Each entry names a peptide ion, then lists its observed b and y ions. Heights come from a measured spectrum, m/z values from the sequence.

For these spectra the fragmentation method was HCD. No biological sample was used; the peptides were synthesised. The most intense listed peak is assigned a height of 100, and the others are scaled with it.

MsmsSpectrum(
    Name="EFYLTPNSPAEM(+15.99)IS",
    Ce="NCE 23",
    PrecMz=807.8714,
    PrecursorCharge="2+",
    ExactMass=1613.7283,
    MZ=[219.134, 277.118, 366.169, 440.182, 495.212, 553.266, 654.313, 663.302, 961.430, 1062.477, 1175.561, 1249.573, 1338.625, 1396.609],
    ab=[14, 30, 4, 45, 4, 25, 38, 5, 100, 57, 18, 4, 12, 8],
    ion=["y2", "b2", "y3", "b3", "y4", "b4", "b5", "y6", "y9", "y10", "y11", "b11", "y12", "b12"]
)

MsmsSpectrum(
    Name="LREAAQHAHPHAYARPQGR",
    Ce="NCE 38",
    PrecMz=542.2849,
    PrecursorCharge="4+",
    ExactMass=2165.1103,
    MZ=[384.872, 403.717, 439.236, 459.749, 507.765, 528.278, 576.805, 645.334, 669.368, 680.853, 806.427, 877.464, 918.490],
    ab=[7, 10, 6, 14, 5, 15, 100, 15, 29, 11, 12, 17, 6],
    ion=["y10³⁺", "b7²⁺", "b8²⁺", "y8²⁺", "b9²⁺", "y9²⁺", "y10²⁺", "y11²⁺", "b6", "y12²⁺", "b7", "b8", "y8"]
)

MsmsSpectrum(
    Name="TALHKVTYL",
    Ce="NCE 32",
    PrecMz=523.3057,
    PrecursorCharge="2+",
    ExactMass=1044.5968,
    MZ=[132.102, 173.092, 286.176, 295.165, 376.227, 380.721, 396.213, 423.235, 437.263, 457.758, 472.782, 551.330, 623.376, 650.398, 751.446, 760.435, 873.519, 914.509],
    ab=[54, 100, 10, 57, 11, 49, 3, 30, 49, 16, 20, 33, 42, 47, 37, 74, 23, 16],
    ion=["y1", "b2", "b3", "y2", "b7²⁺", "y6²⁺", "y3", "b4", "y7²⁺", "b8²⁺", "y8²⁺", "b5", "y5", "b6", "b7", "y6", "y7", "b8"]
)